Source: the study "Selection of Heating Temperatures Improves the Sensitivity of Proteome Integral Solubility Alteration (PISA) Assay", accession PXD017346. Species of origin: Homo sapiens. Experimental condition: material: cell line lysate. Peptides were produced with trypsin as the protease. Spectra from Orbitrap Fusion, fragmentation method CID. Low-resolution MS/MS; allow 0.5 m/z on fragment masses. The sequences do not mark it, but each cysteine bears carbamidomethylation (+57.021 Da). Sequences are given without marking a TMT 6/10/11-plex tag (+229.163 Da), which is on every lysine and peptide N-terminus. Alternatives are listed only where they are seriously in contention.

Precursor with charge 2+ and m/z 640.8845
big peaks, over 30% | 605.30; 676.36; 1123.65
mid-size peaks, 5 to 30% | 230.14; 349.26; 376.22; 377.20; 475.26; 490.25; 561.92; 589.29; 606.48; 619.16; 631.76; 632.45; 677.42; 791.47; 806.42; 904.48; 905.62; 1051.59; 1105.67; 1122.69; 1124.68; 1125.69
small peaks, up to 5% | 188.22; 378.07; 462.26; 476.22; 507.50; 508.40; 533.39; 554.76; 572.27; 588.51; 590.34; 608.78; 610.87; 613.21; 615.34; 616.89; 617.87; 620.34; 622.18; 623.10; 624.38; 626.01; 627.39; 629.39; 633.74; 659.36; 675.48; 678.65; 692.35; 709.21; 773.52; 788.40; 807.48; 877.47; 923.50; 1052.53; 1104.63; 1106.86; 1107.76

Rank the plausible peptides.
FVSIDNK
Confidence in the match: 90%

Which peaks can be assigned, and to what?
376.22 (y1); 490.25 (y2); 605.30 (y3); 904.48 (y6); 377.20 (b1); 676.36 (b4); 791.47 (b5); 659.36 (b4-NH3); 773.52 (b5-H2O); 349.26 (a1); 877.47 (a6); 631.76 (precursor-H2O 2+); 378.07 (b1 isotope); 606.48 (y3 isotope); 677.42 (b4 isotope); 905.62 (y6 isotope)

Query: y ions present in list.
y1, y2, y3 and y6.